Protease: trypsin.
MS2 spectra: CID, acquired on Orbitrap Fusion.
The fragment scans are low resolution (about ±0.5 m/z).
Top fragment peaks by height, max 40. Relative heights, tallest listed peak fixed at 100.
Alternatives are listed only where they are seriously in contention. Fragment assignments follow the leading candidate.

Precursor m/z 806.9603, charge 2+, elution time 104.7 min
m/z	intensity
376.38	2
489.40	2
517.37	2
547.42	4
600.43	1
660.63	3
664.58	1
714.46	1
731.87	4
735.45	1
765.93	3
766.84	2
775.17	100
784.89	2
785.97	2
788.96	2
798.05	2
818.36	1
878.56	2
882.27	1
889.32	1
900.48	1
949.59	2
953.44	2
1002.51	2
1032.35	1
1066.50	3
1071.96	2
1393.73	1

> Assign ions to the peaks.
| m/z | ion |
|---|---|
| 547.42 | y3 +GNK(+229.16) |
| 660.63 | y4 +I |
| 878.56 | y6 +FA |
| 949.59 | y7 +A |
| 517.37 | b3 +(+229.16)-SSI |
| 735.45 | b5 +M(+15.99)A |
| 953.44 | b7 +FA |
| 1066.50 | b8 +I |
| 489.40 | a3 |
| 798.05 | precursor-H2O++ |

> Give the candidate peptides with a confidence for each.
(+229.16)-SSIM(+15.99)AFAIGNK(+229.16) [confident, 99%]

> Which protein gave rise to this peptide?
Collagen alpha-3(VI) chain (COL6A3, P12111), residues 575 to 585.

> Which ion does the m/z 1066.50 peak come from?
The ion observed at m/z 1066.50 is b8. It represents the first 8 residues (SSIMAFAI), charge 1+.

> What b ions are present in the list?
b3, b5, b7 and b8.

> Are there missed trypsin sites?
It has none.